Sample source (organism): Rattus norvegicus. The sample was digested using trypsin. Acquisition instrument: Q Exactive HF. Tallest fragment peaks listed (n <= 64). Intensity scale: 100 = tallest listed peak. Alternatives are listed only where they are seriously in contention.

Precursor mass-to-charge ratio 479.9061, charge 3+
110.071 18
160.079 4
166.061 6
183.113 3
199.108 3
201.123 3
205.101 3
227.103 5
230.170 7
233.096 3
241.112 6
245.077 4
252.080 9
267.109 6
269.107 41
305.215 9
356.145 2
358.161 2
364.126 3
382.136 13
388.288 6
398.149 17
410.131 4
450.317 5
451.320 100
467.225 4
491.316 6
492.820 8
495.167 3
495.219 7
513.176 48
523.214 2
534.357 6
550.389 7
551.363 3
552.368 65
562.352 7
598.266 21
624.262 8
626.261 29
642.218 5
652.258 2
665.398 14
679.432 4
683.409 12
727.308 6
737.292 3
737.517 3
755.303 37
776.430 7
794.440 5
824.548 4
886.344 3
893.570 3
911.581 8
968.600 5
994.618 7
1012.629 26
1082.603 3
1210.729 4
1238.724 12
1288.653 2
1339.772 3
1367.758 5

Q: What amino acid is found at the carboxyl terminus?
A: That is lysine (K).

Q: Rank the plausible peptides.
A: {"MHEDIEMTK(+304.21)": 0.99}

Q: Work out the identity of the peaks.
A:
451.320: y1
552.368: y2
683.409: y3
269.107: b2
398.149: b3
513.176: b4
626.261: b5
755.303: b6
886.344: b7
534.357: y2-H2O
665.398: y3-H2O
794.440: y4-H2O
1288.653: y8-H2O
495.167: b4-H2O
737.292: b6-H2O
241.112: a2
598.266: a5
727.308: a6
205.101: internal-MT-CO
233.096: internal-MT
245.077: internal-ED
267.109: internal-HE
358.161: internal-EDI
364.126: internal-HED-H2O
382.136: internal-HED
495.219: internal-HEDI
110.071: imm H
305.215: whole tag

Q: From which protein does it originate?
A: Excitatory amino acid transporter 2 (Slc1a2, P31596), residues 509 to 517 (shared; other genes: 6).

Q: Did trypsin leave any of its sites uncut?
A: None.

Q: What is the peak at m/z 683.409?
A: What appears at m/z 683.409 is y3, namely the last 3 residues (MTK), charge 1+.

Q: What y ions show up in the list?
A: y1, y2 and y3.